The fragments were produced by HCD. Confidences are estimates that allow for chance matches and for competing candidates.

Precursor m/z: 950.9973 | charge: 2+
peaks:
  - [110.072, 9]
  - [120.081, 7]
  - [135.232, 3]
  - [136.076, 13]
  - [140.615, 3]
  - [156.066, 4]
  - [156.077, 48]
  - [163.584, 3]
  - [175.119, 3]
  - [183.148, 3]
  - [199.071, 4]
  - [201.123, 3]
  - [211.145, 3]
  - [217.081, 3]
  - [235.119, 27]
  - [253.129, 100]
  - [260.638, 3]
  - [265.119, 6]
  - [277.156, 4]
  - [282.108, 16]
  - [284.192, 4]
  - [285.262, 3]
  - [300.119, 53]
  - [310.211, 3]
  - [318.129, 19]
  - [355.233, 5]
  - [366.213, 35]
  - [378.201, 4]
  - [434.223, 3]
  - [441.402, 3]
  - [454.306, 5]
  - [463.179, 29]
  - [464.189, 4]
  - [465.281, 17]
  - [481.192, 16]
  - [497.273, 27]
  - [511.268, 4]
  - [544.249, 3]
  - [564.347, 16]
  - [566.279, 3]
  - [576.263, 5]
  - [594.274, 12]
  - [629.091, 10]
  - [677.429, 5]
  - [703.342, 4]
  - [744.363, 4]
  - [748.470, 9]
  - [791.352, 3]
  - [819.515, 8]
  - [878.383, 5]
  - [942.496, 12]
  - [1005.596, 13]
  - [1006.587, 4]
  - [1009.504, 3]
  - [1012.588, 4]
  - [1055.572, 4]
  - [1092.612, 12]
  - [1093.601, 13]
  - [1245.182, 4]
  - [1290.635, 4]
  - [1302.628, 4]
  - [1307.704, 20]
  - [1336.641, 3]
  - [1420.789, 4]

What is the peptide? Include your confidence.
DTTYLSQSWAALVVLPH
Assignment confidence: almost certain

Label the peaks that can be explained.
110.072 = Imm-H, 136.076 = Imm-Y, 156.077 = y1, 183.148 = int LP-CO, 199.071 = b2-H2O, 201.123 = int LS, 211.145 = int LP, 217.081 = b2, 235.119 = y2-H2O, 253.129 = y2, 265.119 = int TY, 277.156 = int YL, 300.119 = b3-H2O, 310.211 = int VLP, 318.129 = b3, 355.233 = int AALV, 366.213 = y3, 378.201 = int TYL, 463.179 = b4-H2O, 465.281 = y4, 481.192 = b4, 564.347 = y5, 566.279 = a5, 576.263 = b5-H2O, 594.274 = b5, 677.429 = y6, 748.470 = y7, 791.352 = b7-H2O, 819.515 = y8, 878.383 = b8-H2O, 1005.596 = y9, 1092.612 = y10, 1307.704 = y12, 1420.789 = y13